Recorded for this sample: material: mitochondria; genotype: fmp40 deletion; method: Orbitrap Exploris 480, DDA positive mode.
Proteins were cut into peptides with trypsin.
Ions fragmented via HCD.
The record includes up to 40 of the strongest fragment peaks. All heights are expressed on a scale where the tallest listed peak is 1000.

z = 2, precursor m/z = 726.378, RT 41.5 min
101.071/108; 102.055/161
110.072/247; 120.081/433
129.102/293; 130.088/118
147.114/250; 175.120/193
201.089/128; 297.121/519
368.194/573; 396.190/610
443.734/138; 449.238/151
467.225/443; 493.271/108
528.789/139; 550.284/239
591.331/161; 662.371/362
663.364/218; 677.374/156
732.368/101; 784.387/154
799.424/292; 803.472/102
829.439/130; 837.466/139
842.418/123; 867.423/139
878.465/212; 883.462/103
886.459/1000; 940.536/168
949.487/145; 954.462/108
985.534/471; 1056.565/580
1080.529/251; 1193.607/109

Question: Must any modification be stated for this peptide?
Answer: Yes (cyclisation to pyroglutamate on the N-terminus).

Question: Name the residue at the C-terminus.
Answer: R = arginine.

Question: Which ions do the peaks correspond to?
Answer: 101.07 = Q immonium; 110.07 = H immonium; 175.12 = y1; 297.12 = b3; 368.19 = a4; 396.19 = b4; 443.73 = y8(2+); 467.23 = b5; 493.27 = y9(2+); 528.79 = y10(2+); 591.33 = y5; 662.37 = y6; 799.42 = y7; 886.46 = y8; 985.53 = y9; 1056.57 = y10

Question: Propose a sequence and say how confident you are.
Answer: (pyro)-QANVAVSHAMLATR
Chance of being right: 99%

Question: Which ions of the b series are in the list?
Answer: b3, b4 and b5.

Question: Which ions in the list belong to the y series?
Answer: y1, y5, y6, y7, y8, y9 and y10.

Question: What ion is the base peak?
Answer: The peak at m/z 886.459 is y8: the last 8 residues (SHAMLATR), charge 1+.

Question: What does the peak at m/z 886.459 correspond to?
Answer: Assignment for m/z 886.459: y8, i.e. the last 8 residues (SHAMLATR), charge 1+.